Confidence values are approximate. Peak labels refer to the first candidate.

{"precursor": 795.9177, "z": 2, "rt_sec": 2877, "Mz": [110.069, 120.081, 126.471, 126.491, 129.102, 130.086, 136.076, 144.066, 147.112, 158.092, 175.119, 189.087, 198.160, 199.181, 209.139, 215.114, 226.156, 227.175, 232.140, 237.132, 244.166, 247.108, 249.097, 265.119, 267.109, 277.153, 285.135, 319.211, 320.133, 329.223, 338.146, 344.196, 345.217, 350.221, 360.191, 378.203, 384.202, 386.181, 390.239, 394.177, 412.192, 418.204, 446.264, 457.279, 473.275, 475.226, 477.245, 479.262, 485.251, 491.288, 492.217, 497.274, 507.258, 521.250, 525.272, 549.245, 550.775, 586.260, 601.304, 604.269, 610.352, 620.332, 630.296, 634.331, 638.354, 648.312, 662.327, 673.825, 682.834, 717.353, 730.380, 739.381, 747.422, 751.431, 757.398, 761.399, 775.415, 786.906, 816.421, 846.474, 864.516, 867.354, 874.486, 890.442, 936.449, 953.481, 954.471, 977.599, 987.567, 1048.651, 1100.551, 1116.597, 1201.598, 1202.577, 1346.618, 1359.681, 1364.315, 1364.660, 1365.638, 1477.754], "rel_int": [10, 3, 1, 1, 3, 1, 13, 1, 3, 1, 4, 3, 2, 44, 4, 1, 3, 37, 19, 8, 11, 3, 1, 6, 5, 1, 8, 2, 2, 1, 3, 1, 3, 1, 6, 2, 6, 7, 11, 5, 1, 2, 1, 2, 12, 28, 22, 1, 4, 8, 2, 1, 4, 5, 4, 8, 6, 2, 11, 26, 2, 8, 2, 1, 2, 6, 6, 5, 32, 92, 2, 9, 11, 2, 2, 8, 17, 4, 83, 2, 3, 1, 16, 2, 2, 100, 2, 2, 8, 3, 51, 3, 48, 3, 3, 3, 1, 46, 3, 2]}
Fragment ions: 175.119 [y_1 +R] | 232.140 [y_2 +G] | 418.204 [y_4 +GE] | 475.226 [y_5 +G] | 604.269 [y_6 +E] | 717.353 [y_7 +I] | 816.421 [y_8 +V] | 953.481 [y_9 +H] | 477.245 [y_9++] | 1100.551 [y_10 +F] | 550.775 [y_10++] | 1201.598 [y_11 +T] | 601.304 [y_11++] | 1364.660 [y_12 +Y] | 682.834 [y_12++] | 1477.754 [y_13 +I] | 739.381 [y_13++] | 227.175 [b_2 +II] | 390.239 [b_3 +Y] | 491.288 [b_4 +T] | 638.354 [b_5 +F] | 775.415 [b_6 +H] | 874.486 [b_7 +V] | 987.567 [b_8 +I] | 158.092 [y_1-NH3] | 215.114 [y_2-NH3] | 586.260 [y_6-H2O] | 936.449 [y_9-NH3] | 673.825 [y_12-H2O++] | 473.275 [b_4-H2O] | 757.398 [b_6-H2O] | 199.181 [a_2] | 747.422 [a_6] | 786.906 [parent-H2O++] | 247.108 [internal YT-H2O] | 265.119 [internal YT] | 277.153 [internal IY] | 285.135 [internal FH] | 350.221 [internal HVI] | 360.191 [internal IYT-H2O] | 378.203 [internal IYT] | 384.202 [internal FHV] | 386.181 [internal TFH] | 479.262 [internal HVIE] | 485.251 [internal TFHV] | 525.272 [internal IYTF] | 549.245 [internal YTFH] | 120.081 [imm F] | 136.076 [imm Y]
Putative peptide: IIYTFHVIEGGEGR
Estimated confidence: confident
Calculated mass: 1589.8202 Da
Intensity explained: 84%
Bond coverage: 12 of 13
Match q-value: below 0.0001
Observed mass: 1589.821 Da

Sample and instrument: Sample species: Sordaria macrospora. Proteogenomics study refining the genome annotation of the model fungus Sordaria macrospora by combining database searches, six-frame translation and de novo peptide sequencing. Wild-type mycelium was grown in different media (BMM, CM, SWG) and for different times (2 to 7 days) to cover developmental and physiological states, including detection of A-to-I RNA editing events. Sample conditions: strain: R19027 (wild type); genotype: wild type; genome: PRJNA391581; material: mycelium; time: 7 days; medium: BMM liquid medium; method: trypsin digestion, pH 8. Protease for the digest: trypsin.